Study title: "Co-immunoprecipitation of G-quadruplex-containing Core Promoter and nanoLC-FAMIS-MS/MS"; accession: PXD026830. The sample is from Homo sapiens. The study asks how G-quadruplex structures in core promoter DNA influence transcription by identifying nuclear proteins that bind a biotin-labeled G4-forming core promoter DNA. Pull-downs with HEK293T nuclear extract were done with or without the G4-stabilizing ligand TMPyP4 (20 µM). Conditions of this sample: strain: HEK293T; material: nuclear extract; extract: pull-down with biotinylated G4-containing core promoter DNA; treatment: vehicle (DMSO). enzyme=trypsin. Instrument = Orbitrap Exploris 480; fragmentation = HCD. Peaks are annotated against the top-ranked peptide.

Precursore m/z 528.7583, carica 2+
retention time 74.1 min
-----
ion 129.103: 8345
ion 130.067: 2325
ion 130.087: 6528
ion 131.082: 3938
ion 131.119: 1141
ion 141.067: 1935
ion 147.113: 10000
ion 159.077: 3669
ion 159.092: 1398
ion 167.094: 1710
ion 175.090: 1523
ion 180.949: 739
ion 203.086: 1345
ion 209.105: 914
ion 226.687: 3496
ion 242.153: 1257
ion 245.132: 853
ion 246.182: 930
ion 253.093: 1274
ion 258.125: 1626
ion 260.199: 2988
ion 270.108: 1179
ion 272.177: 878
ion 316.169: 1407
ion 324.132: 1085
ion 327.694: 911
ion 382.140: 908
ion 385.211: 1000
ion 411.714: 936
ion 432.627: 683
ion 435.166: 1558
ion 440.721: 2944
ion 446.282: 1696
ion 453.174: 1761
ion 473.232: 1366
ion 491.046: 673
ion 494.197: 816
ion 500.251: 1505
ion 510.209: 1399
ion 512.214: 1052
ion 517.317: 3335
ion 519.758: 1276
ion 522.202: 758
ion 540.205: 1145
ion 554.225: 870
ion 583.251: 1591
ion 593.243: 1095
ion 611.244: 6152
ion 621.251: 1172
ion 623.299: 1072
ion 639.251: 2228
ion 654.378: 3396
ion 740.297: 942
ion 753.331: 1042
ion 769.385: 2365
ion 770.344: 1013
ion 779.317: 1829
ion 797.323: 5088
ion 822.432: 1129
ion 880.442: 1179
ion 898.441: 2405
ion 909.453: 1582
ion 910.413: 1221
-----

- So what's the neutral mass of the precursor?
  1055.502 Da [(m/z − 1.00728) × 2].

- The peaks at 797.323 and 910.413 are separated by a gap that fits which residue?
  Difference 113.090, in line with leucine or isoleucine (L/I) (residue mass 113.084).

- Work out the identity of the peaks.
  y1-H2O 129.103 | y1-NH3 130.087 | a2 131.082 | b2-H2O 141.067 | y1 147.113 | b2 159.077 | imm. W 159.092 | int. HA 209.105 | int. DH 253.093 | int. AW 258.125 | y2 260.199 | b3-H2O 270.108 | int. DHA 324.132 | y5++ 327.694 | int. EDH 382.140 | y6++ 385.211 | y7-H2O++ 440.721 | y3 446.282 | int. EDHA 453.174 | y8++ 500.251 | int. DHAW 510.209 | a5 512.214 | y4 517.317 | parent-H2O++ 519.758 | b5-H2O 522.202 | b5 540.205 | a6 583.251 | b6-H2O 593.243 | b6 611.244 | y5 654.378 | b7-H2O 779.317 | b7 797.323 | y7-H2O 880.442 | y7 898.441 | b8 910.413

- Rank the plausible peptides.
  GTEDHAWIK, 99%

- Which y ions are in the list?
  y1, y2, y3, y4, y5, y6, y7 and y8.

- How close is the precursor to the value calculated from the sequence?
  Since the calculated m/z is 528.7591, the error works out to -1.5 ppm.

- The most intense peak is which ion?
  Ion: y1. m/z: 147.113. Corresponds to the last residue (K), charge 1+.

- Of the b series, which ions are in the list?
  b2, b5, b6, b7 and b8.